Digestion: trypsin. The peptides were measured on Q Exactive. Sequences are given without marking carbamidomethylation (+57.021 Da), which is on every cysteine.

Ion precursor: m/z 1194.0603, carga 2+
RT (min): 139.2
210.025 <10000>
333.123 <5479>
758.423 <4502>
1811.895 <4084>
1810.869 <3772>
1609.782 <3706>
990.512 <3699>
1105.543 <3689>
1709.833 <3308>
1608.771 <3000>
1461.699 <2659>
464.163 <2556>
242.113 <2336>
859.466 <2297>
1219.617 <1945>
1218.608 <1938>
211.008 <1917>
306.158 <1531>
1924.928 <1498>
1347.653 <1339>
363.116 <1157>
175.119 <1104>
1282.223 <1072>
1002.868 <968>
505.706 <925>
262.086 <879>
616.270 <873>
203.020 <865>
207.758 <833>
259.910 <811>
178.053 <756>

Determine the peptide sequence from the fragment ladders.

The uncharged mass of the precursor at m/z 1194.0603 (2+) is 2386.106 Da.

y-ion ladder, read starting at the C-terminus, from H2O plus a proton (19.018):
y1 175.119: +156.101 = R
y2 306.158: +131.039 = M
y ion 758.423: +452.265 = an open gap
y ion 859.466: +101.043 = T
y ion 990.512: +131.046 = M
y ion 1105.543: +115.031 = D
y ion 1218.608: +113.065 = L/I
y ion 1347.653: +129.045 = E
y ion 1461.699: +114.046 = N
y ion 1608.771: +147.072 = F
y ion 1709.833: +101.062 = T
y ion 1810.869: +101.036 = T
How far from the last y ion to MH+? 576.24 = an open gap

b ladder from the N-terminus, baseline proton = 1.007:
b2 262.086: +261.079 = perhaps C(+57.02) + T, or M(+15.99) + N (order unknown)
b3 333.123: +71.037 = A
b4 464.163: +131.040 = M

From b 464.163, y 1810.869 and the neutral mass: 113.09 = L/I

Result: {261.079}AMLTTFNELDMT{452.265}MR, incomplete where a mass is shown. I and L are not distinguished.

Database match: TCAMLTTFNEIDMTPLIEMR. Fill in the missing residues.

- TC[Carbamidomethyl]: calculated 261.078, observed 261.079
- PLIE: calculated 452.263, observed 452.265
Peptide mass: 2386.104 Da (calculated).

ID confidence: 0.99
What each peak is: 175.119 -> y1, 262.086 -> b2, 306.158 -> y2, 333.123 -> b3, 363.116 -> CAM internal, 464.163 -> b4, 758.423 -> y6, 859.466 -> y7, 990.512 -> y8, 1105.543 -> y9, 1218.608 -> y10, 1219.617 -> y10 13C, 1347.653 -> y11, 1461.699 -> y12, 1608.771 -> y13, 1609.782 -> y13 13C, 1709.833 -> y14, 1810.869 -> y15